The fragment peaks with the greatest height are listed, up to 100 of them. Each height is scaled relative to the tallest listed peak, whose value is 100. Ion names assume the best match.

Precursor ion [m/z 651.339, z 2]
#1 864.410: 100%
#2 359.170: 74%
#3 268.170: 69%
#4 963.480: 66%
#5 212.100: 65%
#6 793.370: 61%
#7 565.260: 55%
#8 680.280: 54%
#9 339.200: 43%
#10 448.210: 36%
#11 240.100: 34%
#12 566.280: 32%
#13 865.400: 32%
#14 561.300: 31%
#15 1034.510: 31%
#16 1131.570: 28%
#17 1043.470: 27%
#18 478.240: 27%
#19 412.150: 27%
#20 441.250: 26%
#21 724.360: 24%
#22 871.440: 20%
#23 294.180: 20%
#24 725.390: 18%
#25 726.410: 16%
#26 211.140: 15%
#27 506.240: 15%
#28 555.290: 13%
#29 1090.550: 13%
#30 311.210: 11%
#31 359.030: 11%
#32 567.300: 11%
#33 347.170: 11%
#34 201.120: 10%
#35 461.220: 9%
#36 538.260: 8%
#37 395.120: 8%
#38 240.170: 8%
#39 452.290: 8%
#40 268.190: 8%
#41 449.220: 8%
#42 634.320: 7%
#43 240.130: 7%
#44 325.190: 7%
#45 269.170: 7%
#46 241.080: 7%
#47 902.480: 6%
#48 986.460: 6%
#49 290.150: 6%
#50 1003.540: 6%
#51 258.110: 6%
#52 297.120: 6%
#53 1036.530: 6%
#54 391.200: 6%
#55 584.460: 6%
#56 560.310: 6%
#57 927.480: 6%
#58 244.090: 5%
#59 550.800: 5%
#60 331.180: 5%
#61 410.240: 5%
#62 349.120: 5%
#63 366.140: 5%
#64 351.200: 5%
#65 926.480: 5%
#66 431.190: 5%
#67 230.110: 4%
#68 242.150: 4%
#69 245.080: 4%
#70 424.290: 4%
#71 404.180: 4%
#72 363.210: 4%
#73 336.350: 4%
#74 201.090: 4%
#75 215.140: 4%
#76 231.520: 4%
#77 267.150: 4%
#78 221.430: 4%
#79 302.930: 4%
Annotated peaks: 290.150 -> y2 +DR, 391.200 -> y3 +T, 565.260 -> y5 +SS, 680.280 -> y6 +D, 793.370 -> y7 +L, 864.410 -> y8 +A, 963.480 -> y9 +V, 1034.510 -> y10 +A, 1131.570 -> y11 +P, 566.280 -> y11^2, 268.170 -> b3 +AVP, 339.200 -> b4 +A, 240.170 -> a3, 311.210 -> a4, 242.150 -> internal AVA, 452.290 -> internal PAVAL
Top candidate: AVPAVALDSSTDR (0.99)
PTMs: none | Elemental formula: C54H92N16O21 | Share of listed intensity explained: 42% | Bonds covered: 9 of 12 | Order not shown by the fragments: A1-V2, D12-R13

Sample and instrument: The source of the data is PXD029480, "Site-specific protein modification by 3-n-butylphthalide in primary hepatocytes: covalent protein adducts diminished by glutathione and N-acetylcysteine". organism=Rattus norvegicus. The enzyme used for digestion was trypsin. Analysis was carried out on Q Exactive HF-X.